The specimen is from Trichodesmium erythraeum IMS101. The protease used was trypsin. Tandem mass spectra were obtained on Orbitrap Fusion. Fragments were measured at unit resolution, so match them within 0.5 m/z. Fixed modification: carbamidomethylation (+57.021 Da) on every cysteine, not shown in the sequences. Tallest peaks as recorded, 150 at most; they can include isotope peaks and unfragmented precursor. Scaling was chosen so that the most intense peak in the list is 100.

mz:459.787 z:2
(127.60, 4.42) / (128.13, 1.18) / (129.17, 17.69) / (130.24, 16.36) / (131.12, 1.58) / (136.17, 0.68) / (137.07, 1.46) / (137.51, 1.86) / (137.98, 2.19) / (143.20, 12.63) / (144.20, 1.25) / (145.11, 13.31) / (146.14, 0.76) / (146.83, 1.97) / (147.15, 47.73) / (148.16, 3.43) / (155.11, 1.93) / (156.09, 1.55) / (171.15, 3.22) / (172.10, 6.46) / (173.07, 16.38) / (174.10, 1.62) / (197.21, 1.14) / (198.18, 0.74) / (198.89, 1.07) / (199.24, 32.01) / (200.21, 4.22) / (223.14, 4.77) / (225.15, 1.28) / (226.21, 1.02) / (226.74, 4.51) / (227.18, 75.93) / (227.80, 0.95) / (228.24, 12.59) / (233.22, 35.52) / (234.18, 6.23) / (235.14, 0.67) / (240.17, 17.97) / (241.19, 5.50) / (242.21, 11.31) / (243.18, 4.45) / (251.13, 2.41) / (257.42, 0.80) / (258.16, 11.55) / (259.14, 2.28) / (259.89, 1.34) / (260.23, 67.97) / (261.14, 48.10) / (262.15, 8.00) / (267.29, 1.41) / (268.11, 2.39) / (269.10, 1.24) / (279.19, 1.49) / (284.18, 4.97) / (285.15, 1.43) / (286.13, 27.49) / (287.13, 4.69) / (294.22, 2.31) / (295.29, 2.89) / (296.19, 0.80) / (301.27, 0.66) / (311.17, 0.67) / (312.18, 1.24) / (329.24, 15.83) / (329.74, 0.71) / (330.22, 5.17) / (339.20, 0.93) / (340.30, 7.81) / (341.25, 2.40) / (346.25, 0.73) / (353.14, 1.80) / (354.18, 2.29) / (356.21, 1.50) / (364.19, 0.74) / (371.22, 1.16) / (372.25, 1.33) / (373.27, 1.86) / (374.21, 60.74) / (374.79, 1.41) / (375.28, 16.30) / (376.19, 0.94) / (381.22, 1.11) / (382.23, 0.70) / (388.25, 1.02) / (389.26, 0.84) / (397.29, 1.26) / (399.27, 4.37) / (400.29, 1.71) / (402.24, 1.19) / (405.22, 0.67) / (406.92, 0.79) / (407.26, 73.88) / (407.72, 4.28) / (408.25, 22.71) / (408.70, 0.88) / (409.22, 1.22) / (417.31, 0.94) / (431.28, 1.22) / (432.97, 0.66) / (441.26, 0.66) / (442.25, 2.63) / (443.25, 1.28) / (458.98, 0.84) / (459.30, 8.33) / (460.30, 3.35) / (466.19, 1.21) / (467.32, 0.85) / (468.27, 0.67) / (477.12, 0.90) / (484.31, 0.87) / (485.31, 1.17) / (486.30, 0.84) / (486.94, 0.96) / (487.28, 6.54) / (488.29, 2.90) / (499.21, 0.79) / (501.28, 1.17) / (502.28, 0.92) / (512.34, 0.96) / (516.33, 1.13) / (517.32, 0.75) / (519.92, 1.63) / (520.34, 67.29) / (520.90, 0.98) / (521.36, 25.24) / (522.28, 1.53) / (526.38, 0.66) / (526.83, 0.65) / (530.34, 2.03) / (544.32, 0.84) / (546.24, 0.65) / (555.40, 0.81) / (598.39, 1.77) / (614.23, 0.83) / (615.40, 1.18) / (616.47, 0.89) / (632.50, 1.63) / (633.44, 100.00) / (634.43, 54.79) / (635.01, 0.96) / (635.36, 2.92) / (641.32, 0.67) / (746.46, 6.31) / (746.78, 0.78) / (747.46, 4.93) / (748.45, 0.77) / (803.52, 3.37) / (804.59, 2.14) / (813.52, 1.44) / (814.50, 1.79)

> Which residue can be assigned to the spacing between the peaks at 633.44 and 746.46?
A residue mass of 113.08, that of leucine or isoleucine (L/I), matches the observed gap of 113.02.

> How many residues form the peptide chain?
Residue count: 8.

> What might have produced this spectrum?
DGILLFLK 0.99

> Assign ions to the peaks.
129.17 [y(1)-H2O] | 145.11 [a(2)] | 147.15 [y(1)] | 173.07 [b(2)] | 242.21 [y(2)-H2O] | 258.16 [a(3)] | 260.23 [y(2)] | 268.11 [b(3)-H2O] | 286.13 [b(3)] | 374.21 [y(6)++] | 399.27 [b(4)] | 407.26 [y(3)] | 520.34 [y(4)] | 633.44 [y(5)] | 634.43 [y(5) isotope] | 746.46 [y(6)] | 803.52 [y(7)] | 804.59 [y(7) isotope]

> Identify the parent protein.
Uncharacterized protein (Tery_3572, Q10YL8), residues 39 to 46.

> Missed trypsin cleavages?
No site was missed.

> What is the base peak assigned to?
For m/z 633.44, the assignment is y(5): the last 5 residues (LLFLK), charge 1+.